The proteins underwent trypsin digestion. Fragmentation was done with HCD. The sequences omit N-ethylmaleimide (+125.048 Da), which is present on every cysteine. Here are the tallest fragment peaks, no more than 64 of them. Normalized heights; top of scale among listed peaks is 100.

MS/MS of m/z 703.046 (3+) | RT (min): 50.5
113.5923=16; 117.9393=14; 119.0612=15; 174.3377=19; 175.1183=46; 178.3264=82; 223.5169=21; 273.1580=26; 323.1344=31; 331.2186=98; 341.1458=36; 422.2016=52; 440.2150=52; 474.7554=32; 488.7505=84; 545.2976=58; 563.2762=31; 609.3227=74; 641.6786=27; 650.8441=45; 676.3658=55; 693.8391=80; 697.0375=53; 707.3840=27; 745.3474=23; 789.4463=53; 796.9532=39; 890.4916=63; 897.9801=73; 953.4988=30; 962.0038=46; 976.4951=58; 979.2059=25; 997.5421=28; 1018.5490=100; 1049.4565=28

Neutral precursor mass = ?
Applying (m/z − 1.00728) × 3 yields 2106.116 Da.

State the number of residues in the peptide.
It contains 19 residues.

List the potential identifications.
LAQSDRPAHIQTLISSVDR - very high, 99%

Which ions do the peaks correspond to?
175.1183 y_1
488.7505 b_9++
545.2976 b_10++
563.2762 y_5
609.3227 b_11++
650.8441 b_12-H2O++
676.3658 y_6
697.0375 parent-H2O+++
707.3840 b_13-H2O++
789.4463 y_7
796.9532 y_14++
890.4916 y_8
897.9801 y_16++
953.4988 y_17-NH3++
962.0038 y_17++
976.4951 b_9
997.5421 y_18++
1018.5490 y_9

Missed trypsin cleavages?
No.

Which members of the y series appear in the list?
y1, y5, y6, y7, y8, y9, y14, y16, y17 and y18.

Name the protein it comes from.
Eukaryotic translation initiation factor 3 subunit K (RHTO0S_32e00144g, A0A061BIA0, Rhodotorula toruloides), residues 2 to 20 (not unique: other genes encoding it, 1).

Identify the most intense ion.
m/z: 1018.5490 | Ion: y_9 | Description: the last 9 residues (QTLISSVDR), charge 1+